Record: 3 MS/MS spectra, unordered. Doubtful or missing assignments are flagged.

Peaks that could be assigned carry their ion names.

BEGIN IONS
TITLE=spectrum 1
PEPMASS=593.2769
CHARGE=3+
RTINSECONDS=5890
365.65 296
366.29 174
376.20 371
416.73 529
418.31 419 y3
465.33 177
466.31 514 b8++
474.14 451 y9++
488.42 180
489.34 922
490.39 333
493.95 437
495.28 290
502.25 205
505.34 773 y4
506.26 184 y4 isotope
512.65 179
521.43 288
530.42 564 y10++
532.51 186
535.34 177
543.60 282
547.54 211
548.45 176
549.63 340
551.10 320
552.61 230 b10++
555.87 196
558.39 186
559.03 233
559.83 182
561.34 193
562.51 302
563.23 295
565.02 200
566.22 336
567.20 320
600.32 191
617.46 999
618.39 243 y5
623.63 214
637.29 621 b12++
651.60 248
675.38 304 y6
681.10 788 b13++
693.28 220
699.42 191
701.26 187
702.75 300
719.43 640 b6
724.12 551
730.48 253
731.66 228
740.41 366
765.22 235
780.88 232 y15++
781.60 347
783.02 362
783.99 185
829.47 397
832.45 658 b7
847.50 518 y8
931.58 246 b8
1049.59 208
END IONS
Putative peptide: [+57.0215]-C[+57.0215]SDEAVLVGDGLSWGR
P(correct): 50%
Also possible: C[+57.0215]SD[+57.0215]EAVLVGDGLSWGR (confidence 20%); C[+57.0215]SDE[+57.0215]AVLVGDGLSWGR (confidence 15%)

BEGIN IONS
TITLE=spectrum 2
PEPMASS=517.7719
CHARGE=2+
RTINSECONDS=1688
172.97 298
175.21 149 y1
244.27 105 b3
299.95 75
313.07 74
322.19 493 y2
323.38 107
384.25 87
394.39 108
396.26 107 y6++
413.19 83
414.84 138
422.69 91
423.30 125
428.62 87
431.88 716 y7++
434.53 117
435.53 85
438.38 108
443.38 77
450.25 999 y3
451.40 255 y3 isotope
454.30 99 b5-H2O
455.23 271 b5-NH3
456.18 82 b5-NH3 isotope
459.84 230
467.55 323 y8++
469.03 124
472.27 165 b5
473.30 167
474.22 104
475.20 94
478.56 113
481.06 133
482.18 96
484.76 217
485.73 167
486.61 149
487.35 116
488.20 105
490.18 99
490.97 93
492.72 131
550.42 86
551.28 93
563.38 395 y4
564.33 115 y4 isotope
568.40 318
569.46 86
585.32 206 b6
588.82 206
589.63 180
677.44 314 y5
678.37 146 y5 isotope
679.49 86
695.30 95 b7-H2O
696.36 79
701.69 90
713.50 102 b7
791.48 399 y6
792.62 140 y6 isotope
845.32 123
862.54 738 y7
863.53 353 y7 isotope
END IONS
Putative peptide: TAANNIQFR
P(correct): 99%
Also possible: none
Modified residues: none | Monoisotopic mass: 1033.5305 Da

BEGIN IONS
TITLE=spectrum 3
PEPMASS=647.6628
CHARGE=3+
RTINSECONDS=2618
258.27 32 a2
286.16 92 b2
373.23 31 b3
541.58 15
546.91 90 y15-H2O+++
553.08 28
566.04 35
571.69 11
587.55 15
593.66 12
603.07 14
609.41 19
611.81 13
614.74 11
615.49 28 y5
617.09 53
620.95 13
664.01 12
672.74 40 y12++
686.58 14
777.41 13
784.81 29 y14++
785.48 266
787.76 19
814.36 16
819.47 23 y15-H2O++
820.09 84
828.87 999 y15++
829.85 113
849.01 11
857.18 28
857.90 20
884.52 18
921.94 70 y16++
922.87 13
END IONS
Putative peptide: VE[+57.0215]SPQGLRDDTALNNVR
P(correct): 55%
Also possible: [+57.0215]-VESPQGLRDDTALNNVR (confidence 30%)

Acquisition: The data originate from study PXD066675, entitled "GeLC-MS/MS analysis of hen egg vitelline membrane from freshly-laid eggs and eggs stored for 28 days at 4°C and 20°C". This sample is of Gallus gallus origin. Digestion: trypsin. The instrument used was LTQ Orbitrap Velos. Fragments were measured at unit resolution, so match them within 0.5 m/z.